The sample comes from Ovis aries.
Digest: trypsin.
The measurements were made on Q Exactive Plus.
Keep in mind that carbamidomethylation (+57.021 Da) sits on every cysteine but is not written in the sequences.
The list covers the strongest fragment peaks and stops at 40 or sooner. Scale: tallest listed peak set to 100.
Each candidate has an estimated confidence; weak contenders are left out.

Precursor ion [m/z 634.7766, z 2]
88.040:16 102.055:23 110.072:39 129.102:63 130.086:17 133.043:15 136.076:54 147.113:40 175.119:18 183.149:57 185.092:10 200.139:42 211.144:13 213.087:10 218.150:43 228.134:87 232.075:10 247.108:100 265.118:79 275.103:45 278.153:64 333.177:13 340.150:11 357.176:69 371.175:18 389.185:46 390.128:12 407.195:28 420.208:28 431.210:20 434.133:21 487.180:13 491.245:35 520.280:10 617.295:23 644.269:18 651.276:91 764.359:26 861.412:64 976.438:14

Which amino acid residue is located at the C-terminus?
Lysine (K)

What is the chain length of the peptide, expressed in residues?
Length: 11 residues.

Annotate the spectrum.
147.113 [y1], 218.150 [y2], 333.177 [y3], 420.208 [y4], 491.245 [y5], 651.276 [y6], 764.359 [y7], 861.412 [y8], 431.210 [y8++], 976.438 [y9], 129.102 [y1-H2O], 130.086 [y1-NH3], 200.139 [y2-H2O], 275.103 [b2-H2O], 390.128 [b3-H2O], 487.180 [b4-H2O], 102.055 [a1], 265.118 [a2], 183.149 [internal-PI-CO], 185.092 [internal-DP-CO], 211.144 [internal-PI], 213.087 [internal-DP], 232.075 [internal-CA], 371.175 [internal-PIC], 434.133 [internal-CASD], 644.269 [internal-PICASD], 88.040 [D immonium], 133.043 [C(cam) immonium], 136.076 [Y immonium]

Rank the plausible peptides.
EYDPICASDAK
Confidence: near certain

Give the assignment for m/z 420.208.
Ion: y4. m/z: 420.208. Corresponds to the last 4 residues (SDAK), charge 1+.